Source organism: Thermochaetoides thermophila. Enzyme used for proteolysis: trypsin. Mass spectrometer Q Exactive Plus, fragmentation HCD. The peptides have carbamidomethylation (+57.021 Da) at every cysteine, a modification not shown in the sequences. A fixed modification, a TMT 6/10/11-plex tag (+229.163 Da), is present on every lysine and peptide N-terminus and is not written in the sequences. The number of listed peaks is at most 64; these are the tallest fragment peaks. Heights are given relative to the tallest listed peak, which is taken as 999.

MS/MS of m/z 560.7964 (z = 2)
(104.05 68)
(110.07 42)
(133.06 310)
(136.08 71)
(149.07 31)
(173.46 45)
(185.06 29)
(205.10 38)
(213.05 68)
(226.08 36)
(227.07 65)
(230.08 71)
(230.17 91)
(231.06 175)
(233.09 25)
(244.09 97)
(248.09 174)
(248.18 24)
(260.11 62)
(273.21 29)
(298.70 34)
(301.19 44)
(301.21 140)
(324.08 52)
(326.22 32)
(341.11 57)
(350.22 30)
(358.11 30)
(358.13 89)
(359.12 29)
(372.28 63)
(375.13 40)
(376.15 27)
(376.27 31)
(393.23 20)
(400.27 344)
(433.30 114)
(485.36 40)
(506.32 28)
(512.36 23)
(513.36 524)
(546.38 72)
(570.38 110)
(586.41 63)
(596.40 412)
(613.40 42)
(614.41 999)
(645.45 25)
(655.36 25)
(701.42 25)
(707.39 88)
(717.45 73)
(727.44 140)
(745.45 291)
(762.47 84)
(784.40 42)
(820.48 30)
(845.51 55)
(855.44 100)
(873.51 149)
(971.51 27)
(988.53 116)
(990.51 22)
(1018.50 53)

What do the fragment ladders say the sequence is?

Precursor at m/z 560.7964 and 2+, hence neutral mass 1119.578 Da.

In the y series, reading runs from the C-terminus and begins at water plus a proton (19.018):
y1 133.06: +114.04 = N
y2 248.09: +115.03 = D
y3 376.15: +128.06 = Q
Subtract the last y ion from the whole peptide (MH+): 744.44 = an open gap

Take a proton (1.007) as the start and read the b series from the N-terminus:
b1 301.21: +300.20 = A with the terminal +229.16
b2 400.27: +99.06 = V
b3 513.36: +113.09 = L/I
b4 614.41: +101.05 = T
b5 745.45: +131.04 = M
b6 873.51: +128.06 = Q
b7 988.53: +115.02 = D
Gap between the last b ion and the whole peptide (MH+, less water): 114.04 = N

Answer: the peptide is AVLTMQDN, with calculated mass 1119.580 Da. Caveat: nothing in these steps tells L from I.

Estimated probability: 99%
Assigned peaks: {"133.06": "y1 +N", "248.09": "y2 +D", "376.15": "y3 +Q", "301.21": "b1 +A", "400.27": "b2 +V", "513.36": "b3 +L", "614.41": "b4 +T", "745.45": "b5 +M", "873.51": "b6 +Q", "988.53": "b7 +D", "230.08": "y2-H2O", "231.06": "y2-NH3", "358.13": "y3-H2O", "359.12": "y3-NH3", "596.40": "b4-H2O", "727.44": "b5-H2O", "971.51": "b7-NH3", "273.21": "a1", "372.28": "a2", "485.36": "a3", "586.41": "a4", "717.45": "a5", "845.51": "a6", "205.10": "internal TM-CO", "233.09": "internal TM", "244.09": "internal QD", "260.11": "internal MQ", "375.13": "internal MQD", "104.05": "immonium M", "230.17": "cleaved tag"}